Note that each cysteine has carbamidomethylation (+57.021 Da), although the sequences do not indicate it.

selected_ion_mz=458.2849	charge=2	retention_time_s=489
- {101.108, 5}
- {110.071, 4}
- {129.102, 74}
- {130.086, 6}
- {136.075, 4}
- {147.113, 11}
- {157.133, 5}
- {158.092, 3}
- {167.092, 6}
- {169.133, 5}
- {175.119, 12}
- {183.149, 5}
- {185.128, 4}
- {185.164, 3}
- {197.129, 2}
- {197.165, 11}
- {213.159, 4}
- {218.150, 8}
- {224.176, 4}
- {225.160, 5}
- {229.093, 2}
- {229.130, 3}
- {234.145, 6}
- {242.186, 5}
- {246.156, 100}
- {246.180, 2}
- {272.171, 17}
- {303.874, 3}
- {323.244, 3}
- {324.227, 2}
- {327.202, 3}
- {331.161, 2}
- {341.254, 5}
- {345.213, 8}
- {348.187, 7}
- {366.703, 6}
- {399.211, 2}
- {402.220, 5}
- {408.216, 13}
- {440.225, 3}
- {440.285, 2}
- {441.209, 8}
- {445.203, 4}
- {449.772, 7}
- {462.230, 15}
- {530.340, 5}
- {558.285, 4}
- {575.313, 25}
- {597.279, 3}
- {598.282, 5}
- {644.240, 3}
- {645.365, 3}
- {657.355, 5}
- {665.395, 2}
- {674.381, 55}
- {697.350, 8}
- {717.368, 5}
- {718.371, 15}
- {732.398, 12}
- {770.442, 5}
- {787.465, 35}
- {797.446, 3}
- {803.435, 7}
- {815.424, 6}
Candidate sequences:
  KLVLNNSK: 99%
Theoretical neutral mass: 914.5549 Da
Precursor mass error: +0.4 ppm
Intensity explained: 48%
Bonds covered: 7 of 7
Protein match: Tubulin-specific chaperone cofactor E-like protein (TBCEL, Q5QJ74)
Protein positions: 130-137
Stretches of unproven order: none
Ion assignments: 147.113 [y1]; 234.145 [y2]; 348.187 [y3]; 462.230 [y4]; 575.313 [y5]; 674.381 [y6]; 787.465 [y7]; 242.186 [b2]; 341.254 [b3]; 129.102 [y1-H2O]; 130.086 [y1-NH3]; 331.161 [y3-NH3]; 445.203 [y4-NH3]; 558.285 [y5-NH3]; 657.355 [y6-NH3]; 770.442 [y7-NH3]; 224.176 [b2-H2O]; 225.160 [b2-NH3]; 323.244 [b3-H2O]; 324.227 [b3-NH3]; 665.395 [b6-NH3]; 101.108 [a1]; 449.772 [parent-NH3^2+]; 327.202 [internal VLN]; 440.285 [internal LVLN]

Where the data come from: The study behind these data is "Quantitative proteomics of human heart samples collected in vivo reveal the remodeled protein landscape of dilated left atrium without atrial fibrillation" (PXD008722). Sample source (organism): Homo sapiens. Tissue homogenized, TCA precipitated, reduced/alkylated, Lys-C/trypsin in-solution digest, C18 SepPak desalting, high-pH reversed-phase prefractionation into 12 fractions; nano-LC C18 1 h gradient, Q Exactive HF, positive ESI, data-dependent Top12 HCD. Experimental condition: material: right atrium biopsy; clinical group: mitral valve regurgitation; fraction: 9. The protease used was trypsin. The peptide ions were fragmented by HCD.